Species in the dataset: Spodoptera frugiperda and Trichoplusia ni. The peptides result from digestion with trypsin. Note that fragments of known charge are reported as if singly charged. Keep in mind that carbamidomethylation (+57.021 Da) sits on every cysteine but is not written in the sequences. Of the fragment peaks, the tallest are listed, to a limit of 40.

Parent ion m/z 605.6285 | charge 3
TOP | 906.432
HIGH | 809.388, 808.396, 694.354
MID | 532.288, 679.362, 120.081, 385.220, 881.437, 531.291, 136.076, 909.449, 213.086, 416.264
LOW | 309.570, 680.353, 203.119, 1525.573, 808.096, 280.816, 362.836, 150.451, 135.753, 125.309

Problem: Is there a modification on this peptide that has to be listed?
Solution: Negative.

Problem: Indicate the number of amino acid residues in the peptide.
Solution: 14 residues.

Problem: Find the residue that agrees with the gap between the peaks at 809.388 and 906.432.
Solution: Gap: 97.044 | Match: proline (P) | Residue mass: 97.053

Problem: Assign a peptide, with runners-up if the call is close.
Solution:
1. RLDFFETPDYDQLR 99%

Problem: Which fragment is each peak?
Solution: 906.432 (y7); 809.388 (y6); 808.396 (b6); 694.354 (y5); 532.288 (b4); 679.362 (b5); 120.081 (imm(F)); 385.220 (b3); 531.291 (y4); 136.076 (imm(Y)); 909.449 (b7); 213.086 (int. PD); 416.264 (y3)

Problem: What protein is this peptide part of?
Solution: non-specific serine/threonine protein kinase (SFRICE_016819, A0A2H1V0Z5, Spodoptera frugiperda), residues 370 to 383 (not unique: other genes encoding it, 2).

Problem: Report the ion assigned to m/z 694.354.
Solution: m/z 694.354 represents y5, namely the last 5 residues (YDQLR), charge 1+.

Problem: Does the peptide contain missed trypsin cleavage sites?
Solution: Missed after R1; count 1.